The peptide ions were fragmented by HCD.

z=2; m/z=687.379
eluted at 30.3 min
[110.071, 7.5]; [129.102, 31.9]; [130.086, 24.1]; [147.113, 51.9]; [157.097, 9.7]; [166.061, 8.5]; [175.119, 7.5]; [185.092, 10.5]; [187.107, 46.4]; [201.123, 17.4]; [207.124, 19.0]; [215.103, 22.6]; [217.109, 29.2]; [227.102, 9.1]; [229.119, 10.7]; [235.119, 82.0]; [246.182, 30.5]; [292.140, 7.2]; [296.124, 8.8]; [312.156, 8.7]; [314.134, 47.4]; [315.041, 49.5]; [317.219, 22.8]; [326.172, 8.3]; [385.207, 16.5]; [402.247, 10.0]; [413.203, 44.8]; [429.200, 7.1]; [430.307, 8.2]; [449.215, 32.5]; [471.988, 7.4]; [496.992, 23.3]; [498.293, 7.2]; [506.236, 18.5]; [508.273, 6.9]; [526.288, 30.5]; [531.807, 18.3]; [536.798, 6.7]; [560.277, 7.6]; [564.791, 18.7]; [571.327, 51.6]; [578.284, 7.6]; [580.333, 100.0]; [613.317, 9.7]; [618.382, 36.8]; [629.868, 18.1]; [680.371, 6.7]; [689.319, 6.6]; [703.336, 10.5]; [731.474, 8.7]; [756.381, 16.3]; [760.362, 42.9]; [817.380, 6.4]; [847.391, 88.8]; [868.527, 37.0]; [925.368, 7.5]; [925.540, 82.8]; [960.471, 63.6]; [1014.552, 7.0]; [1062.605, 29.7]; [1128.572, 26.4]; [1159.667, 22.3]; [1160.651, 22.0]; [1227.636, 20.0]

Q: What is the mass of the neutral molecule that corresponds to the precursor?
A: Computed: 1372.743 Da. Method: (m/z − 1.00728) × 2.

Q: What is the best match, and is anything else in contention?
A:
#1 DVPHGHITSLAVK [99%]

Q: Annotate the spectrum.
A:
- y11^2, 580.333
- y9, 925.540
- int PH, 235.119
- y1, 147.113
- y11-H2O^2, 571.327
- a2, 187.107
- y8, 868.527
- y6, 618.382
- b4, 449.215
- y1-H2O, 129.102
- y2, 246.182
- y10, 1062.605
- b11, 1128.572
- y1-NH3, 130.086
- y3, 317.219
- b2, 215.103
- y11, 1159.667
- int PH-CO, 207.124
- b11^2, 564.791
- b5, 506.236
- y10^2, 531.807
- y12^2, 629.868
- int SL, 201.123
- b7, 756.381
- y7, 731.474
- b3, 312.156
- y4, 430.307
- imm. H, 110.071
- int PHG, 292.140
- int PHGH, 429.200

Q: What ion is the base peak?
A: The m/z 580.333 peak is y11^2, meaning the last 11 residues (PHGHITSLAVK), charge 2+.